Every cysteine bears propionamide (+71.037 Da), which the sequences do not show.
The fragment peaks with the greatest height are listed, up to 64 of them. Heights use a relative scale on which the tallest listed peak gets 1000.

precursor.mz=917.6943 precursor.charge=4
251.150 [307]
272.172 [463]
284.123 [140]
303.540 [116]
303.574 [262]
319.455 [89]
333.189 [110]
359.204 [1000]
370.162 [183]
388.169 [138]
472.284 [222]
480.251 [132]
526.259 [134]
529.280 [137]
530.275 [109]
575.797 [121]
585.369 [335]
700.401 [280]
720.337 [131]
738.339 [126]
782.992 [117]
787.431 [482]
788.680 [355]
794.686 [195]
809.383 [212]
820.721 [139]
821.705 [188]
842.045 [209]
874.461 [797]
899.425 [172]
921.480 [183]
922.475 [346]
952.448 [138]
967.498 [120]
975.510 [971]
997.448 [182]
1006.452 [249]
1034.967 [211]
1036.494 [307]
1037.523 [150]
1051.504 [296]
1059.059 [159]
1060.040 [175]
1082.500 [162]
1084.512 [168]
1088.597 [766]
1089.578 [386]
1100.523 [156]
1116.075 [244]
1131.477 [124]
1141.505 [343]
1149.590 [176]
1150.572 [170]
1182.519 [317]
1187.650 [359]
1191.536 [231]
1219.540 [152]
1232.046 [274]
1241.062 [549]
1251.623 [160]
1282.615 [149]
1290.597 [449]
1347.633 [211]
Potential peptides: {"IHTQEEALEVMDM[Oxidation]LHSMGPDTVVITSSDLLSPR": "35%", "IHTQEEALEVMDMLHSM[Oxidation]GPDTVVITSSDLLSPR": "30%", "IHTQEEALEVM[Oxidation]DMLHSMGPDTVVITSSDLLSPR": "25%"}
Precursor neutral mass: 3666.748 Da
Ions assigned (top candidate): 251.150 = b2+ | 272.172 = y2+ | 359.204 = y3+ | 472.284 = y4+ | 480.251 = b4+ | 526.259 = b9++ | 575.797 = b10++ | 585.369 = y5+ | 700.401 = y6+ | 720.337 = b6-H2O+ | 738.339 = b6+ | 787.431 = y7+ | 794.686 = b21+++ | 809.383 = b7+ | 874.461 = y8+ | 922.475 = b8+ | 975.510 = y9+ | 997.448 = b17-H2O++ | 1006.452 = b17++ | 1034.967 = b18++ | 1051.504 = b9+ | 1088.597 = y10+ | 1150.572 = b10+ | 1182.519 = b21-H2O++ | 1187.650 = y11+ | 1191.536 = b21++ | 1232.046 = b22-H2O++ | 1241.062 = b22++ | 1290.597 = b23++

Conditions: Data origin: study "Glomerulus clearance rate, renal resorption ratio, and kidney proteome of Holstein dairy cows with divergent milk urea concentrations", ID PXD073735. Species sampled: Bos taurus. Experimental condition: strain: German Holstein; material: kidney cortex and medulla; medium: total mixed ration, 15% crude protein. The proteins had been digested by trypsin. The instrument used was Q Exactive HF.